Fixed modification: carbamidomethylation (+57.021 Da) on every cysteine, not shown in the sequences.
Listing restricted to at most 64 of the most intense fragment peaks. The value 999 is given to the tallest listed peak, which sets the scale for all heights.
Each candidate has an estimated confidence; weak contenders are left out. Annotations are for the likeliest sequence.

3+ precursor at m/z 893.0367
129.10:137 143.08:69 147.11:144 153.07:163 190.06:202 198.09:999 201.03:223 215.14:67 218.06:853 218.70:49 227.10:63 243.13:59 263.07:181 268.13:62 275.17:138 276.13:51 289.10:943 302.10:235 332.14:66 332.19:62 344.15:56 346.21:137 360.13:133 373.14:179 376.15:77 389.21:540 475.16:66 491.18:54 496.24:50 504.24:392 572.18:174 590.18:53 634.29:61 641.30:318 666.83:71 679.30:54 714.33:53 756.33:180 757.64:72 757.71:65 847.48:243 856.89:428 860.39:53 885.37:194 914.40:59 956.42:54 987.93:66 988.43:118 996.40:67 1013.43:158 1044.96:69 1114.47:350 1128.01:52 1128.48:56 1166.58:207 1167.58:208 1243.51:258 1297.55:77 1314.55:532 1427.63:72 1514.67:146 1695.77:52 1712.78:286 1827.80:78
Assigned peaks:
b3	289.10
b2	218.06
y4	389.21
y12	1314.55
y16^2	856.89
y5	504.24
y10	1114.47
y6	641.30
y16	1712.78
y11	1243.51
internal ADD	302.10
a2	190.06
y8	885.37
internal M(ox)D	263.07
y7	756.33
internal QED	373.14
b6-18	572.18
y9	1013.43
y14	1514.67
y1	147.11
y2	275.17
y1-18	129.10
b4	360.13
y18^2 iso1	988.43
y17	1827.80
internal DIM(ox)	376.15
y13	1427.63
internal AA	143.08
y9-17	996.40
a4	332.14
y18^2	987.93
b5	475.16
y3	332.19
y17^2	914.40
internal DDI	344.15
internal DDIM(ox)	491.18
b6	590.18
y13^2	714.33
Ranking:
#1 GCAADDIM(ox)DPTSLAETQEDHN(deam)GGQK, 99%
Modified residues: oxidation on M8 and deamidation on N21
Chemical formula: C105H165N31O47S2
Theoretical neutral mass: 2676.0916 Da
Error: -1.2 ppm
Share of listed intensity explained: 71%
Protein's organism: Homo sapiens
Residues whose order the peaks leave open: G1-C2, P10-T11

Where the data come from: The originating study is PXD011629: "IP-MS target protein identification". Sample details: material: SDS-PAGE gel band of immunoprecipitate; treatment: immunoprecipitation with monoclonal antibody; extract: antibody pull-down, in-gel digest. The digesting enzyme was trypsin. Fragmentation by HCD.